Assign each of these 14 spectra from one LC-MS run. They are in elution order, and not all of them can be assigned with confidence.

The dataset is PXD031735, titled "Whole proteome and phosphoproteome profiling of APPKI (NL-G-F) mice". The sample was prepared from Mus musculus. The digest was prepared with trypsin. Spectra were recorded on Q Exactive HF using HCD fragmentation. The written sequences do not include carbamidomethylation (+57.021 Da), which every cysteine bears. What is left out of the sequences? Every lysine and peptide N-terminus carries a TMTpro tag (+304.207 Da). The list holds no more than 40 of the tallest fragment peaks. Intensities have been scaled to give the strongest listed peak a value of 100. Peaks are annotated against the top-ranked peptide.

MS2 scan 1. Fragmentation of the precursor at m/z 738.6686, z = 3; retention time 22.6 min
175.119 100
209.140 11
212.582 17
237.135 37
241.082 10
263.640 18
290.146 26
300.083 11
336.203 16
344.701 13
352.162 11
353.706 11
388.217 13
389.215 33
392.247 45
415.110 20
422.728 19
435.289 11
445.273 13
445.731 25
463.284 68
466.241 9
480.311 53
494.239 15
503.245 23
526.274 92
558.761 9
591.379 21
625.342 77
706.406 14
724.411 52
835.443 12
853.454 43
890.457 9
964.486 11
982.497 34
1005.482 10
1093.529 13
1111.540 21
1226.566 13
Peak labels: 175.12 is y1+, 435.29 is a2+, 445.27 is b2-H2O+, 463.28 is b2+, 494.24 is y8-H2O++, 503.25 is y8++, 558.76 is y9-NH3++, 982.50 is b7-H3PO4+, 1005.48 is y8+
Matches:
#1 ASYAS(ph)TDQPSWM(ox)ELAR at M+1 - 0.20
#2 ASY(ph)ASTDQPSWM(ox)ELAR at M+1 - 0.10
#3 ASYAST(ph)DQPSWM(ox)ELAR at M+1 - 0.05

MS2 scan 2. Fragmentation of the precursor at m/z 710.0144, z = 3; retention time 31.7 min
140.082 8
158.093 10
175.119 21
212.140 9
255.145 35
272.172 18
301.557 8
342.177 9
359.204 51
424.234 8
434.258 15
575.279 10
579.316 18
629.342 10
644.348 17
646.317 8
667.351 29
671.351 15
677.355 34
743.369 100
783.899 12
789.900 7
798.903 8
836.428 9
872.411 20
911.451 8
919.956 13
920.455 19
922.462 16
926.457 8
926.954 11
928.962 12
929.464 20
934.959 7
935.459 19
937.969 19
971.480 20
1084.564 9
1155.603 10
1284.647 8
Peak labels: 158.09 is y1-NH3+, 175.12 is y1+, 255.15 is y2-NH3+, 272.17 is y2+, 342.18 is y3-NH3+, 359.20 is y3+, 434.26 is b1+, 575.28 is y5+, 644.35 is b9-H3PO4++, 646.32 is y6+, 677.36 is precursor-H3PO4+++, 743.37 is y7+, 798.90 is y15-H3PO4++, 836.43 is b13-H3PO4++, 872.41 is y8+, 971.48 is y9+, 1084.56 is y10+, 1155.60 is y11+, 1284.65 is y12+
Matches:
#1 ES(ph)SREALVEPASESPR - 0.50
#2 ESS(ph)REALVEPASESPR - 0.45

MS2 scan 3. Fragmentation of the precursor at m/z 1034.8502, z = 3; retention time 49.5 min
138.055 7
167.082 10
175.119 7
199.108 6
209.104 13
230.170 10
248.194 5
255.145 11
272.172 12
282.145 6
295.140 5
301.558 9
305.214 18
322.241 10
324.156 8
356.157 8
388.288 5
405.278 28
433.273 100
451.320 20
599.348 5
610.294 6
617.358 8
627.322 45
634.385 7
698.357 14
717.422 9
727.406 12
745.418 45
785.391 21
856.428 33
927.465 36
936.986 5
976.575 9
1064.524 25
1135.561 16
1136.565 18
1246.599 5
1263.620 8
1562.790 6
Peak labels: 175.12 is y1+, 199.11 is int PT, 209.10 is int AH, 255.15 is y2-NH3+, 272.17 is y2+, 305.21 is whole tag, 356.16 is int PGSN, 405.28 is a1+, 433.27 is b1+, 599.35 is b3-H2O+, 610.29 is y6-NH3+, 617.36 is b3+, 627.32 is y6+, 698.36 is y7+, 717.42 is a4+, 727.41 is b4-H2O+, 745.42 is b4+, 785.39 is y8+, 856.43 is y9+, 927.47 is y10+, 1064.52 is y11+, 1135.56 is y12+, 1136.57 is y12+ 13C, 1246.60 is y13-NH3+, 1263.62 is y13+
Matches:
#1 QPSQPTTS(ph)QSLGQLQAHAASAPGSNPR at M+2 - 0.25
#2 QPSQPTT(ph)SQSLGQLQAHAASAPGSNPR at M+2 - 0.25
#3 QPSQPT(ph)TSQSLGQLQAHAASAPGSNPR at M+2 - 0.20
#4 QPSQPTTSQS(ph)LGQLQAHAASAPGSNPR at M+2 - 0.20

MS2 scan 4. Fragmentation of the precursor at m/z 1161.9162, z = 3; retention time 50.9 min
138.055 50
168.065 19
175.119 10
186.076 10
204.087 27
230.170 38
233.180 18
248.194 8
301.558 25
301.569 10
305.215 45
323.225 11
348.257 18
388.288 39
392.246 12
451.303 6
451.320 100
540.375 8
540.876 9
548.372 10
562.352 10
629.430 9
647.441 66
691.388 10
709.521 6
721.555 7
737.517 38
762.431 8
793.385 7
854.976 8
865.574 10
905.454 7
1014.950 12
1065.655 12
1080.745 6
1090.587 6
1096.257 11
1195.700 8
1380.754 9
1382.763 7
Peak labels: 305.22 is whole tag, 451.32 is y1+, 540.38 is y4++, 540.88 is y4++ 13C, 629.43 is y3-H2O+, 647.44 is y3+, 709.52 is a1+, 737.52 is b1+, 762.43 is int AEEK, 865.57 is b3+, 1065.66 is b5+, 1380.75 is b8+
Matches:
#1 KGAAEEADS(ph)EDS(ph)DAEEKPVK at M+2 - 0.90
Formula: C117[13C]28H239N27[15N]8O57P2

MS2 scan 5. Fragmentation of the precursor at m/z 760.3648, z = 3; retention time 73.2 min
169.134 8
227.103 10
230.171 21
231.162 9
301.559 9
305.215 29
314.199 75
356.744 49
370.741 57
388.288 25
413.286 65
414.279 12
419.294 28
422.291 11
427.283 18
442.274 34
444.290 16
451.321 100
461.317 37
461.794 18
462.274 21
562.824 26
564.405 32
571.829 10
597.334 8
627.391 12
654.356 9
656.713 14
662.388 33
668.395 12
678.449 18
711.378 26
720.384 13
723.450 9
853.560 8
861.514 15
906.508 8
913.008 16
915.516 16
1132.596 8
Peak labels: 231.16 is b1++, 305.22 is whole tag, 314.20 is b3-H3PO4++, 370.74 is b4-H3PO4++, 427.28 is b5-H3PO4++, 451.32 is y1+, 461.32 is b1+, 564.41 is y2+, 627.39 is b3-H3PO4+, 678.45 is y3+, 853.56 is b5-H3PO4+, 861.51 is y5-H3PO4+
Matches:
#1 RPS(ph)LIS(ph)SDS(ph)NNLK - 0.35
#2 RPS(ph)LISS(ph)DS(ph)NNLK - 0.30
#3 RPS(ph)LIS(ph)S(ph)DSNNLK - 0.05

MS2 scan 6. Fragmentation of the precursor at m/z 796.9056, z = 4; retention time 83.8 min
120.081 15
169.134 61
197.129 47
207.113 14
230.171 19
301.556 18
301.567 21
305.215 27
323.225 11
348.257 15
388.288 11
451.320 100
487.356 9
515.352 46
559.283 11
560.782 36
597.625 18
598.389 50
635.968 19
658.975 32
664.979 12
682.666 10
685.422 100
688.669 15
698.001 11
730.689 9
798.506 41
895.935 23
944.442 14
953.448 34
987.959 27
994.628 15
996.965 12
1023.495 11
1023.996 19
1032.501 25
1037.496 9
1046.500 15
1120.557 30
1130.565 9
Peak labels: 120.08 is immonium F, 169.13 is int VP-CO, 197.13 is int VP, 305.22 is whole tag, 451.32 is y1+, 560.78 is b7++, 598.39 is y2+, 685.42 is y3+, 798.51 is y4+, 895.94 is b14-H3PO4++, 953.45 is b15-H3PO4++, 994.63 is y6+, 996.97 is b16-H3PO4++, 1046.50 is b17-H3PO4++, 1120.56 is b7+
Matches:
#1 RESEAQDSVS(ph)RGSDDSVPVISFK at M+1 - 0.35
#2 RESEAQDSVSRGS(ph)DDSVPVISFK at M+1 - 0.30
#3 RESEAQDS(ph)VSRGSDDSVPVISFK at M+1 - 0.20

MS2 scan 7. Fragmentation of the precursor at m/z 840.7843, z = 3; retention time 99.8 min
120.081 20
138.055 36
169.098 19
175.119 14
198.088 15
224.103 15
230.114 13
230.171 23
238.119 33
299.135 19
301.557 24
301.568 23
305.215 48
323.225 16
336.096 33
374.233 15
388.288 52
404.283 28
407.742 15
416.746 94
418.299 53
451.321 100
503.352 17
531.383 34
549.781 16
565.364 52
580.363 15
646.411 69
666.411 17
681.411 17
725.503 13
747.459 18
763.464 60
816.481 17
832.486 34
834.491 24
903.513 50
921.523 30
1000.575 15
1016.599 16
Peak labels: 169.10 is int AP, 230.11 is int TQ, 305.22 is whole tag, 336.10 is int PAS(ph), 416.75 is y5-H3PO4++, 418.30 is b1+, 451.32 is y1+, 531.38 is b2+, 549.78 is y7++, 565.36 is y2+, 646.41 is b3+, 666.41 is y3+, 747.46 is b4+, 763.46 is y4+, 816.48 is b5-H2O+, 832.49 is y5-H3PO4+, 834.49 is b5+, 903.51 is b6-H2O+, 921.52 is b6+, 1000.58 is y7-H3PO4+, 1016.60 is b7-H2O+
Matches:
#1 ILDTSSLTQSAPAS(ph)PTNK at M+1 - 0.99
Formula: C93[13C]14H182N23[15N]4O39P

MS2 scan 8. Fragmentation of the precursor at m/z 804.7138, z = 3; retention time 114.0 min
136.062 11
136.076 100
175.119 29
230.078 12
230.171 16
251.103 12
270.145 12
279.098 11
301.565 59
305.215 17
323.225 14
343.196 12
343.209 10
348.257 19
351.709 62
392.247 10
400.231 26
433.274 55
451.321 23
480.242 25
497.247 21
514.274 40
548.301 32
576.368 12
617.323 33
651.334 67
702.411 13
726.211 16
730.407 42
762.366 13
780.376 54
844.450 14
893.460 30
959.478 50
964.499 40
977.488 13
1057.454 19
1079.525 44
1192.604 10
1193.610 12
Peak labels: 136.08 is immonium Y, 175.12 is y1+, 230.08 is int ND, 251.10 is int DY-CO, 279.10 is int DY, 305.22 is whole tag, 343.21 is y3+, 400.23 is y4+, 433.27 is b1+, 497.25 is y5-NH3+, 514.27 is y5+, 548.30 is b2+, 617.32 is b3-H3PO4+, 651.33 is y6+, 730.41 is b4-H3PO4+, 762.37 is y7-H2O+, 780.38 is y7+, 844.45 is b5-H3PO4+, 893.46 is y8+, 959.48 is b6-H3PO4+, 964.50 is y9+, 1057.45 is b6+, 1079.53 is y10+, 1192.60 is y11+, 1193.61 is y11+ 13C
Matches:
#1 QDS(ph)LNDYLDAIEHNGPAR - 0.99
Formula: C93[13C]7H156N27[15N]2O38P

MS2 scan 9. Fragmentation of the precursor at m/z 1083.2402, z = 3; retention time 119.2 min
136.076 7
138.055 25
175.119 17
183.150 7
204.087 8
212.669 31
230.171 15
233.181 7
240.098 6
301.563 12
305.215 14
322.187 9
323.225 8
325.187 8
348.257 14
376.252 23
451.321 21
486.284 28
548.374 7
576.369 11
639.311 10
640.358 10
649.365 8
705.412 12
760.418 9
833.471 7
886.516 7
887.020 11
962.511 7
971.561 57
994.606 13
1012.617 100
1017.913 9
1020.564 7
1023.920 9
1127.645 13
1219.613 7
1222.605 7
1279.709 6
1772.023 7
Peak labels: 175.12 is y1+, 305.22 is whole tag, 348.26 is a1+, 376.25 is b1+, 486.28 is b7-H3PO4++, 639.31 is b9-NH3++, 760.42 is int PKDD, 886.52 is y13++, 887.02 is y13++ 13C, 971.56 is b7-H3PO4+, 994.61 is y9-H2O+, 1012.62 is y9+, 1127.65 is y10+, 1772.02 is y13+
Matches:
#1 APTTRGT(ph)PQT(ph)PKDDPVLTLLSNR at M+1 - 0.75
#2 APT(ph)TRGTPQT(ph)PKDDPVLTLLSNR at M+1 - 0.05
#3 APTT(ph)RGTPQT(ph)PKDDPVLTLLSNR at M+1 - 0.05

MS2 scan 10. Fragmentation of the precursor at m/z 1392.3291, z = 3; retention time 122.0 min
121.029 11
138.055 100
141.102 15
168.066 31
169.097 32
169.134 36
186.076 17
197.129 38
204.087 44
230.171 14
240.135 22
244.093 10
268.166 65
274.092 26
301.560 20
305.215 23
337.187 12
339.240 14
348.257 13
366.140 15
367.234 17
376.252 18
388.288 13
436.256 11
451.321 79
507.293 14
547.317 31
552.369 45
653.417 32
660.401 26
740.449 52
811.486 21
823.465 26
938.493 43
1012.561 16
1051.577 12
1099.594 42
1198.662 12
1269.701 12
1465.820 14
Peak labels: 141.10 is int PA-CO, 169.10 is int PA, 169.13 is int PV-CO, 197.13 is int PV, 240.14 is int PAA, 244.09 is int DQ, 268.17 is int APV, 305.22 is whole tag, 337.19 is int PAAP, 348.26 is a1+, 367.23 is int PVAV, 376.25 is b1+, 436.26 is int PAAPV, 451.32 is y1+, 507.29 is int PAAPVA, 547.32 is b3+, 552.37 is y2+, 653.42 is y3+, 660.40 is b4+, 740.45 is y4+, 811.49 is y5+, 823.47 is b5+, 938.49 is b6+, 1012.56 is y7+, 1051.58 is b7+, 1099.59 is y8+, 1198.66 is y9+, 1269.70 is y10+, 1465.82 is y12+
Matches:
#1 AGNLYDIS(ph)EDNS(ph)LQELDQPAAPVAVSSNASTTK at M+1 - 0.45
#2 AGNLYDIS(ph)EDN(deam)S(ph)LQELDQPAAPVAVSSNASTTK - 0.40
#3 AGNLYDIS(ph)EDNS(ph)LQ(deam)ELDQPAAPVAVSSNASTTK - 0.10
#4 AGNLYDIS(ph)EDNS(ph)LQELDQ(deam)PAAPVAVSSNASTTK - 0.05

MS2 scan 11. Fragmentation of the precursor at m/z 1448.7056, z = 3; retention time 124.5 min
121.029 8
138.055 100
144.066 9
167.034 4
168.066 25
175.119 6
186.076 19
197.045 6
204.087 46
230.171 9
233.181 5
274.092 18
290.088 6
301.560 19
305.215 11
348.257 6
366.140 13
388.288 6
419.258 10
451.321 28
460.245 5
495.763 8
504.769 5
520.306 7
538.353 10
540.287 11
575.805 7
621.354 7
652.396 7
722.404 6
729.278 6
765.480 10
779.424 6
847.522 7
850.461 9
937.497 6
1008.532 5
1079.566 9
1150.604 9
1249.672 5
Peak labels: 305.22 is whole tag, 419.26 is b1+, 451.32 is y1+, 520.31 is b2+, 538.35 is y2+, 621.35 is b3+, 652.40 is y3+, 722.40 is b4+, 765.48 is y4+, 779.42 is b5+, 850.46 is b6+, 937.50 is b7+, 1008.53 is b8+, 1079.57 is b9+, 1150.60 is b10+, 1249.67 is b11+
Matches:
#1 NTTTGASAAAVASLVSGPLSHSASFSS(ph)PM(ox)GSTEDLNSK at M+2 - 0.30
#2 NTTTGASAAAVASLVSGPLSHSASFSSPM(ox)GS(ph)TEDLNSK at M+2 - 0.10
#3 NTTTGASAAAVASLVSGPLSHSASFS(ph)SPM(ox)GSTEDLNSK at M+2 - 0.10
#4 NTTTGASAAAVASLVSGPLSHSASFSSPM(ox)GST(ph)EDLNSK at M+2 - 0.10

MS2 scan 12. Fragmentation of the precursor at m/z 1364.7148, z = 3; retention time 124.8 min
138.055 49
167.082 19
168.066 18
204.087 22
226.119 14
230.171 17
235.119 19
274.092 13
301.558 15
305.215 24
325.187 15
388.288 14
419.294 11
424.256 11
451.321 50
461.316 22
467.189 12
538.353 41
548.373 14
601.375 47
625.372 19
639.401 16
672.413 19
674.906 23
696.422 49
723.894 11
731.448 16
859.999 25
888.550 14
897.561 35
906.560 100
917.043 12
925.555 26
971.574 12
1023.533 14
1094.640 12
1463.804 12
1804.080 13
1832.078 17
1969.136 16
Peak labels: 226.12 is int AGP, 235.12 is int HP, 305.22 is whole tag, 325.19 is int AGPV, 424.26 is int PGAVV, 451.32 is y1+, 461.32 is b1+, 538.35 is y2+, 601.38 is b3-H3PO4+, 625.37 is b11-H3PO4++, 639.40 is y3+, 672.41 is b4-H3PO4+, 674.91 is b12-H3PO4++, 696.42 is y4+, 723.89 is b12++, 731.45 is b13-H3PO4++, 860.00 is b16-H3PO4++, 888.55 is y6-H2O+, 906.56 is y6+, 925.56 is b7-H3PO4+, 1023.53 is b7+, 1094.64 is y8+, 1463.80 is y12+, 1832.08 is b17-H3PO4+, 1969.14 is b18-H3PO4+
Matches:
#1 RAS(ph)AGPVPGAVVIAEGLHPSLPS(ph)PTGNSTPLGTSK at M+1 - 0.75
#2 RAS(ph)AGPVPGAVVIAEGLHPS(ph)LPSPTGNSTPLGTSK at M+1 - 0.20

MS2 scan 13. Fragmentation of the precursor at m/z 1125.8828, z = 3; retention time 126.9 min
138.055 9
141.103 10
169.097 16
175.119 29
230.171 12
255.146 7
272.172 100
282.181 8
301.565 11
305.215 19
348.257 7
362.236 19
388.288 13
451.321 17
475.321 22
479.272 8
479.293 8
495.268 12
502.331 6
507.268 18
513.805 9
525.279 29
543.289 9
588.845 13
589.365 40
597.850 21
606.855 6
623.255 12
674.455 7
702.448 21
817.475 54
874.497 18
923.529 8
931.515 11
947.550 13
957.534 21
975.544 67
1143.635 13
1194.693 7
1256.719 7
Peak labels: 141.10 is int PA-CO, 169.10 is int PA, 175.12 is y1+, 255.15 is y2-NH3+, 272.17 is y2+, 282.18 is int PAL, 305.22 is whole tag, 362.24 is b1+, 475.32 is b2+, 479.29 is y6-H3PO4++, 525.28 is y5-H3PO4+, 589.37 is b3+, 606.86 is y9-H3PO4++, 623.26 is y5+, 674.46 is a4+, 702.45 is b4+, 817.48 is b5+, 874.50 is b6+, 947.55 is a7+, 957.53 is b7-H2O+, 975.54 is b7+, 1143.64 is b9+, 1256.72 is b10+
Matches:
#1 GLNLDGTPALS(ph)TLGGFS(ph)PASKPSS(ph)PR - 0.40
#2 GLNLDGTPALST(ph)LGGFS(ph)PASKPSS(ph)PR - 0.35
#3 GLNLDGTPALSTLGGFS(ph)PAS(ph)KPSS(ph)PR - 0.05
#4 GLNLDGTPALS(ph)T(ph)LGGFSPASKPSS(ph)PR - 0.05

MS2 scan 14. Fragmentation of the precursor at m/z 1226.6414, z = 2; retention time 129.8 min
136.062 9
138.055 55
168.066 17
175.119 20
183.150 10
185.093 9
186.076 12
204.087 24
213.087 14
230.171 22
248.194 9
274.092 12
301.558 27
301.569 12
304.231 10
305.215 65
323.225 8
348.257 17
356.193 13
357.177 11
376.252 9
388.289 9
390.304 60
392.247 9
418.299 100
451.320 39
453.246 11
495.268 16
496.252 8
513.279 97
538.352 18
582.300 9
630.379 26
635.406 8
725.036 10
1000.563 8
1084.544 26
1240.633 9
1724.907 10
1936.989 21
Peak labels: 175.12 is y1+, 185.09 is int PD-CO, 213.09 is int PD, 305.22 is whole tag, 357.18 is int DLQ, 390.30 is a1+, 418.30 is b1+, 495.27 is y5-H2O+, 496.25 is y5-NH3+, 513.28 is y5+, 582.30 is y6-H3PO4+, 630.38 is b3+, 1000.56 is b6+, 1084.54 is y10-H3PO4+, 1240.63 is y12-H3PO4+
Matches:
#1 LPDLQEIGVPLYES(ph)PPGSR at M+1 - 0.55